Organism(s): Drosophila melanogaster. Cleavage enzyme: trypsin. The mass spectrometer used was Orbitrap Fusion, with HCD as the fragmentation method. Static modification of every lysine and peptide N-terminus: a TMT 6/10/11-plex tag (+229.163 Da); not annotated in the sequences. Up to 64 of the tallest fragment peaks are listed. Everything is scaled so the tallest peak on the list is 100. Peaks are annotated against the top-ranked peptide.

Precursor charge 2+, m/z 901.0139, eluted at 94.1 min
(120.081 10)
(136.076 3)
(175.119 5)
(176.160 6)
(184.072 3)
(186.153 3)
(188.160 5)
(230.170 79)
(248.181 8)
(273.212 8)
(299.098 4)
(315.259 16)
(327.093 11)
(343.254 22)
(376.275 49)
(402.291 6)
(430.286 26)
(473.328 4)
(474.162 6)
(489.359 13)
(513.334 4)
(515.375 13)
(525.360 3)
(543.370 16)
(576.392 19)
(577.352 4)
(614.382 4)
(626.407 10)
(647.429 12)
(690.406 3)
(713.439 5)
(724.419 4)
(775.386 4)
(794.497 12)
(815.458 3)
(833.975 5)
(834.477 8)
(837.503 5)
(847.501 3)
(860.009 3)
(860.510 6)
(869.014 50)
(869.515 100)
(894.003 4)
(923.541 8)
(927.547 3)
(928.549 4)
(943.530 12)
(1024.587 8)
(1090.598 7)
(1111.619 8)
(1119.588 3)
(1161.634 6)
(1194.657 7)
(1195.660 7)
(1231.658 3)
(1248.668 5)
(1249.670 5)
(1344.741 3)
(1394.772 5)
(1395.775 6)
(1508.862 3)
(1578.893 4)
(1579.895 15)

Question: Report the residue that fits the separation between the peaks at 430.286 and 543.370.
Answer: The spacing comes out at 113.084. That corresponds to leucine or isoleucine (L/I), residue mass 113.084.

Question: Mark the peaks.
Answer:
- y1, 376.28
- y2, 489.36
- y3, 576.39
- y4, 647.43
- y5, 794.50
- y6, 923.54
- y7, 1024.59
- y8, 1111.62
- b1, 343.25
- b2, 430.29
- b3, 543.37
- b4, 690.41
- y9-CH4SO, 1194.66
- y11-CH4SO, 1394.77
- b3-H2O, 525.36
- b4-CH4SO, 626.41
- b5-CH4SO, 713.44
- b7-CH4SO, 943.53
- b8-CH4SO, 1090.60
- b9-CH4SO, 1161.63
- b10-CH4SO, 1248.67
- a1, 315.26
- a2, 402.29
- a3, 515.38
- precursor-CH4SO++, 869.01
- imm. F, 120.08
- tag ion, 230.17
- precursor-CH4SO++ isotope, 869.52
- y9-CH4SO isotope, 1195.66
- b10-CH4SO isotope, 1249.67
- y11-CH4SO isotope, 1395.78

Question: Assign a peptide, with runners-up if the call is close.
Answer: LSLM(ox)STEFASIK [99%]

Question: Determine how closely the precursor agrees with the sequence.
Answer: Calculated m/z 901.0127 implies an error of +1.3 ppm.

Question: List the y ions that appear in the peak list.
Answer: y1, y2, y3, y4, y5, y6, y7 and y8.

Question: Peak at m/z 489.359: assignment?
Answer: At m/z 489.359: y2, corresponding to the last 2 residues (IK), charge 1+.

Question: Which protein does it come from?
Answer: LD34147p (Dmel\CG5080, Q7K3E2), residues 491 to 502.